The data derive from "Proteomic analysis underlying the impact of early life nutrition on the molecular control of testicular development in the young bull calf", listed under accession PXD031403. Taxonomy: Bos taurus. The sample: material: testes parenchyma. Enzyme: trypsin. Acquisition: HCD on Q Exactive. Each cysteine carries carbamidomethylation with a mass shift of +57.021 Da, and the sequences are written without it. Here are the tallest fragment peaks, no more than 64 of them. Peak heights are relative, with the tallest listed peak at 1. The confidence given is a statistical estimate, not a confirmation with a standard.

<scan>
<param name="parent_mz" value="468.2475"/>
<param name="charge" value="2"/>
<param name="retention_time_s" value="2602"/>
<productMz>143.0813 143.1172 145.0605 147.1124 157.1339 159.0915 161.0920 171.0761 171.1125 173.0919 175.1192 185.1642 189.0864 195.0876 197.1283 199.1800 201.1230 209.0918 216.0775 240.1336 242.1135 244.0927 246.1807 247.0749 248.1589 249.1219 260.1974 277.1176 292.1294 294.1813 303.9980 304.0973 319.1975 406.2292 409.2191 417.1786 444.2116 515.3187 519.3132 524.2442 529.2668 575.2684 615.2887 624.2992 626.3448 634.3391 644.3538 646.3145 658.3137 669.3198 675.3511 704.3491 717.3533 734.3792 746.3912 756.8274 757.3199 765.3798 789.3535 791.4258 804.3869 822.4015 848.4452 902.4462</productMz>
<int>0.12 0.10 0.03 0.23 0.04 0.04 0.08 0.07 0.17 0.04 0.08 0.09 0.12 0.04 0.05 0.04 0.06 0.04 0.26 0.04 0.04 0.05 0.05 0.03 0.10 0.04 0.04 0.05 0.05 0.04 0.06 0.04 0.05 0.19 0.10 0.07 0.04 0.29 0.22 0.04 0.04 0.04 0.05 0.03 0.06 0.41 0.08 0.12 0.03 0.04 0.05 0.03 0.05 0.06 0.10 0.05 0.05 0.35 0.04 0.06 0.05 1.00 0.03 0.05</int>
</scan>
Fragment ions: 143.1172 [a2] | 147.1124 [y1] | 171.1125 [b2] | 173.0919 [internal-AT] | 201.1230 [internal-IS] | 247.0749 [internal-MD] | 248.1589 [y2] | 304.0973 [internal-GMD] | 319.1975 [y3] | 406.2292 [y4] | 417.1786 [b4] | 519.3132 [y5] | 634.3391 [y6] | 765.3798 [y7] | 804.3869 [y8-18] | 822.4015 [y8]
Putative IDs:
1. LGMDISATK [confident]
Mods: none; Theoretical neutral mass: 934.4794 Da; Intensity explained: 50%; Protein match: Phenylalanine--tRNA ligase beta subunit (FARSB, A0AAA9SPL5); Protein positions: 427-435; Taxon: Bos taurus; Measured neutral mass: 934.480 Da; Residues whose order the peaks leave open: none
Looks chimeric with: SGFEPASLK/2 at m/z 468.25, with 145.0605 [b2] | 260.1974 [y2] | 292.1294 [b3] | 515.3187 [y5] | 791.4258 [y7] | 848.4452 [y8]